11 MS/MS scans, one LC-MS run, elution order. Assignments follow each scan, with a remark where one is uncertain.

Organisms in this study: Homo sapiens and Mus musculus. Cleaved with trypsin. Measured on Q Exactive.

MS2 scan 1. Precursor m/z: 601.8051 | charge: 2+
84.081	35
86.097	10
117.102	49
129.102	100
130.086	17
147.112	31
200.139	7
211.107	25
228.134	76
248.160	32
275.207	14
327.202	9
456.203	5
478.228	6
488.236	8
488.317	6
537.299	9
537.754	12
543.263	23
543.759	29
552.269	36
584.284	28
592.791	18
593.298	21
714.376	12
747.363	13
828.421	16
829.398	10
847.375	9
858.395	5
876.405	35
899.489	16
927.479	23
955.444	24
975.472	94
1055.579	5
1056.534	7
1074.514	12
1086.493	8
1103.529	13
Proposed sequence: unidentified

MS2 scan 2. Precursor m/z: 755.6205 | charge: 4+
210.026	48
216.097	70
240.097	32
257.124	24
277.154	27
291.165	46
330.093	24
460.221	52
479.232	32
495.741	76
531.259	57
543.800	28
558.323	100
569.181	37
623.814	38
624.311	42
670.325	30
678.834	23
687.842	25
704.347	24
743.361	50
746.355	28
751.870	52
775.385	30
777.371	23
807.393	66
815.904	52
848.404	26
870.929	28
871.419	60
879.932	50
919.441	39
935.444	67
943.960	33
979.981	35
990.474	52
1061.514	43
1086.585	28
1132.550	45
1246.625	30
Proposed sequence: HQPPESTAAAAAAADISARKMAHPAM[Oxidation]FPR via the M+2 peak
ID confidence: 70%
Alternatives: HQPPESTAAAAAAADISARKM[Oxidation]AHPAMFPR via the M+2 peak, probability 5%
These differ only in where the modification sits.
Peak assignments for the first candidate: [(871.419, "y7"), (777.371, "b7"), (848.404, "b8"), (919.441, "b9"), (460.221, "b9^2"), (990.474, "b10"), (495.741, "b10^2"), (1061.514, "b11"), (531.259, "b11^2"), (1132.550, "b12"), (751.870, "b16^2"), (743.361, "b16-NH3^2")]

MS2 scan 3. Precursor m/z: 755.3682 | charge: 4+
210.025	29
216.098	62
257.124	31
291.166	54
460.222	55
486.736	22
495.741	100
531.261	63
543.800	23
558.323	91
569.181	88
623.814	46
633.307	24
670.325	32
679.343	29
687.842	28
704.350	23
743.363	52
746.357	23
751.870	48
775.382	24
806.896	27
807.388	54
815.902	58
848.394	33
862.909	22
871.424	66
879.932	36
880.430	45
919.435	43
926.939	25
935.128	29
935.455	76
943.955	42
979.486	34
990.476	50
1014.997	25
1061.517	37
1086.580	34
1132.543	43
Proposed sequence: HQPPESTAAAAAAADISAR[Deamidated]KMAHPAM[Oxidation]FPR
ID confidence: 35%
Peak assignments: [(871.424, "y7"), (943.955, "y17^2"), (979.486, "y18^2"), (1014.997, "y19^2"), (460.222, "b4"), (848.394, "b8"), (919.435, "b9"), (990.476, "b10"), (495.741, "b10^2"), (1061.517, "b11"), (531.261, "b11^2"), (1132.543, "b12"), (751.870, "b16^2"), (806.896, "y14-NH3^2"), (935.455, "y17-NH3^2"), (486.736, "b10-H2O^2"), (743.363, "b16-NH3^2")]

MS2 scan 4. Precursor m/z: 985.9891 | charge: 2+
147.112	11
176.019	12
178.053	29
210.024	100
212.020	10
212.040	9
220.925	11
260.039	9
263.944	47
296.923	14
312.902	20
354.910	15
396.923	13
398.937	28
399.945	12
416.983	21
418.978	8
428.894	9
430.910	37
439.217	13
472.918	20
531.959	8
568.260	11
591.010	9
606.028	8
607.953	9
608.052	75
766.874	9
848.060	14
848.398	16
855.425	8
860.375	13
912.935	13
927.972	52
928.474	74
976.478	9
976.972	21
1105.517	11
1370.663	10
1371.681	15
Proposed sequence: DPTTGKHKGYGFIEYEK via the M+1 peak
ID confidence: 90%
Calculated monoisotopic mass: 1968.9581 Da
Backbone bonds with an ion: 6 of 16
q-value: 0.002
Peak assignments: [(147.112, "y1"), (439.217, "y3"), (568.260, "y4"), (1105.517, "y9"), (1370.663, "y11"), (927.972, "y16^2"), (976.478, "precursor-H2O^2"), (976.972, "precursor-NH3^2"), (928.474, "y16^2+i")]

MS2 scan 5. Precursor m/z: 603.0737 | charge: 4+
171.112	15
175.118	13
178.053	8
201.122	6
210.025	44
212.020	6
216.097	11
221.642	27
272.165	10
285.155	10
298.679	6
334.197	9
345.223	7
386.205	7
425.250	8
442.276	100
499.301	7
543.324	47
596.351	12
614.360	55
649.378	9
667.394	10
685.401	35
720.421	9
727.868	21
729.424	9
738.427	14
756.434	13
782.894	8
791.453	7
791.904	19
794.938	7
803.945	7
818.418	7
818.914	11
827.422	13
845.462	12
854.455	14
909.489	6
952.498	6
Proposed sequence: VANTSTQTMGPR[Dimethyl]PAAAAAAATPAVR
ID confidence: 80%
Peak assignments: [(175.118, "y1"), (345.223, "y3"), (442.276, "y4"), (221.642, "y4^2"), (543.324, "y5"), (272.165, "y5^2"), (614.360, "y6"), (685.401, "y7"), (756.434, "y8"), (738.427, "y16^2"), (803.945, "y17^2"), (171.112, "b2"), (285.155, "b3"), (386.205, "b4"), (791.904, "b16^2"), (827.422, "b17^2"), (425.250, "y4-NH3"), (596.351, "y6-H2O"), (298.679, "y6-H2O^2"), (667.394, "y7-H2O"), (334.197, "y7-H2O^2"), (729.424, "y16-H2O^2"), (794.938, "y17-H2O^2"), (845.462, "y18-H2O^2"), (909.489, "y19-H2O^2"), (782.894, "b16-H2O^2"), (818.418, "b17-H2O^2"), (818.914, "b17-NH3^2"), (216.097, "int NT")]

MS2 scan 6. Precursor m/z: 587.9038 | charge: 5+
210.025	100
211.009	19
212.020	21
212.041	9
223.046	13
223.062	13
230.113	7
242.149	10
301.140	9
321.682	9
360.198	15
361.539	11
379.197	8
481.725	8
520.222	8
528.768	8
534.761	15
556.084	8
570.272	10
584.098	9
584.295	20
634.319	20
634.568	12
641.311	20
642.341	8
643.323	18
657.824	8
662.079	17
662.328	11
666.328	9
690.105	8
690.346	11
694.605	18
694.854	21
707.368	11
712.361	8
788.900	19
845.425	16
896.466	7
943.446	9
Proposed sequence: none found

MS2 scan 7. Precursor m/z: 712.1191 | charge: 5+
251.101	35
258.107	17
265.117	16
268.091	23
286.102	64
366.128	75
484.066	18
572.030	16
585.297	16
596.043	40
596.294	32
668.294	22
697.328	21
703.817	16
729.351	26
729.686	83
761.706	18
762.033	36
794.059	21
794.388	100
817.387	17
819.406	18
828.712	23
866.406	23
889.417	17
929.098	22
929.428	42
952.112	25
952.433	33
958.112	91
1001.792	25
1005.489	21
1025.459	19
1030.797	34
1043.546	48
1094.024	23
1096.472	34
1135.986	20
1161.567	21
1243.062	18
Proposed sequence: DSTYSMSSTLTLTKDEYERHNSYTC[Carbamidomethyl]EATHK via the M+1 peak
ID confidence: 55%
Peak assignments: [(585.297, "y5"), (1096.472, "y9"), (286.102, "b3-H2O")]

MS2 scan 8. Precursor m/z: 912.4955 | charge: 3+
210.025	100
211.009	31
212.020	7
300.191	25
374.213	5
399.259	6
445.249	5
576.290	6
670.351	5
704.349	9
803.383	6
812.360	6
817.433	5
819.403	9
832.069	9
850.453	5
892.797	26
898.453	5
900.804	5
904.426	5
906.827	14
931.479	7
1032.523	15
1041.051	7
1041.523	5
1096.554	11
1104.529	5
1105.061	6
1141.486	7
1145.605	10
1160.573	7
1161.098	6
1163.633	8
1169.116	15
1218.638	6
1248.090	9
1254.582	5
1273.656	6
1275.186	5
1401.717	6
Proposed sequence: SVLVKQTIAHQ[Deamidated]QQQLTNLQMAAQR
ID confidence: 40%
Alternatives: SVLVKQTIAHQQ[Deamidated]QQLTNLQMAAQR, probability 35%; SVLVKQTIAHQQQ[Deamidated]QLTNLQMAAQR, probability 10%; SVLVKQ[Deamidated]TIAHQQQQLTNLQMAAQR, probability 5%
These differ only in where the modification sits.
Peak assignments for the first candidate: [(374.213, "y3"), (445.249, "y4"), (576.290, "y5"), (704.349, "y6"), (817.433, "y7"), (931.479, "y8"), (1032.523, "y9"), (1145.605, "y10"), (1273.656, "y11"), (1401.717, "y12"), (898.453, "y15^2"), (1105.061, "y19^2"), (1169.116, "y20^2"), (1218.638, "y21^2"), (1275.186, "y22^2"), (850.453, "y22^3"), (300.191, "b3"), (399.259, "b4"), (1096.554, "y19-NH3^2"), (906.827, "precursor-NH3^3")]

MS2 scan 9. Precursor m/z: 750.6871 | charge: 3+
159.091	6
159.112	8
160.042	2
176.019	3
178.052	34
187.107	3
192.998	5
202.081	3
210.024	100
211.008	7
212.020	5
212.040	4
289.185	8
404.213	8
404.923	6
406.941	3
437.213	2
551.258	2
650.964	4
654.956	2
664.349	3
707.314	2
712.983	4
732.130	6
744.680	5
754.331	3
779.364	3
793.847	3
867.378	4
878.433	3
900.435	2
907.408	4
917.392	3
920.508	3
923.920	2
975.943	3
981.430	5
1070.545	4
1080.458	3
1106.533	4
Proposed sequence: LGEHNINVLEGNEQFVNSAK with a calcium ion in place of two protons (+37.947 Da) (unlocalised)
ID confidence: 35%
Peak assignments: [(793.847, "y14^2"), (907.408, "y16^2"), (975.943, "y17^2"), (650.964, "y17^3"), (712.983, "y19^3"), (437.213, "b4"), (551.258, "b5"), (664.349, "b6"), (744.680, "precursor-H2O^3")]

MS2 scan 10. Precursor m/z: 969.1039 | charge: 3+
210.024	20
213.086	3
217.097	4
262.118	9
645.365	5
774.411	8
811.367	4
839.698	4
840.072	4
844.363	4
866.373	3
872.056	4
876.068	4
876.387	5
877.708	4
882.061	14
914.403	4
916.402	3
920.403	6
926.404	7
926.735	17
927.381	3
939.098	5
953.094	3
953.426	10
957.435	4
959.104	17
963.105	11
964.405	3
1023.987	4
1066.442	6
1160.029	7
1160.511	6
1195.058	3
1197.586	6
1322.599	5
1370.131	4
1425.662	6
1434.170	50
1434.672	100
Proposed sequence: FNPDIFSPGVRFPESC[Carbamidomethyl]QDEVRDQK with a potassium ion in place of a proton (+37.956 Da) (unlocalised)
ID confidence: 40%
Peak assignments: [(645.365, "y5"), (774.411, "y6"), (927.381, "y7"), (916.402, "y14^2"), (1160.029, "y19^2"), (1322.599, "y22^2"), (882.061, "y22^3"), (262.118, "b2"), (1066.442, "b18^2"), (957.435, "b9-H2O"), (963.105, "precursor-H2O^3")]

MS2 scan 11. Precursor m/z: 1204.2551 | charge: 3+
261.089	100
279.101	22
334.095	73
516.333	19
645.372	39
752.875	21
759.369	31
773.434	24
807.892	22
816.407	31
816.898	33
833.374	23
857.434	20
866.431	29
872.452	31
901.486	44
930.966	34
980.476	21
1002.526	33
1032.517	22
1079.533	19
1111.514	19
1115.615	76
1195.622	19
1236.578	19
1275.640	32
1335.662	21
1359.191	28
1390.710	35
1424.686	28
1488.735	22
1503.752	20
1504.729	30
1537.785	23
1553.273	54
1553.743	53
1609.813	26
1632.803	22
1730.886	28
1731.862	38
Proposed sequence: VRFLEQQTLC[Carbamidomethyl]NN[Deamidated]QVNDLTTALKEMEQLLEM via the M+1 peak
ID confidence: 60%
Alternatives: VRFLEQQTLC[Carbamidomethyl]N[Deamidated]NQVNDLTTALKEMEQLLEM via the M+1 peak, probability 25%
From protein: Small kinetochore-associated protein (KNSTRN, Q9Y448)
Peak assignments for the first candidate: [(279.101, "y2"), (516.333, "b4"), (645.372, "b5"), (773.434, "b6"), (901.486, "b7"), (1002.526, "b8"), (1115.615, "b9"), (1275.640, "b10"), (1504.729, "b12"), (752.875, "b12^2"), (1632.803, "b13"), (816.898, "b13^2"), (1731.862, "b14"), (866.431, "b14^2"), (1359.191, "b23^2"), (1424.686, "b24^2"), (1553.273, "b26^2"), (1609.813, "b27^2"), (1730.886, "b29^2"), (261.089, "y2-H2O"), (816.407, "y14-H2O^2"), (930.966, "y16-H2O^2"), (980.476, "y17-H2O^2"), (807.892, "b13-H2O^2"), (857.434, "b14-H2O^2"), (1079.533, "b18-NH3^2")]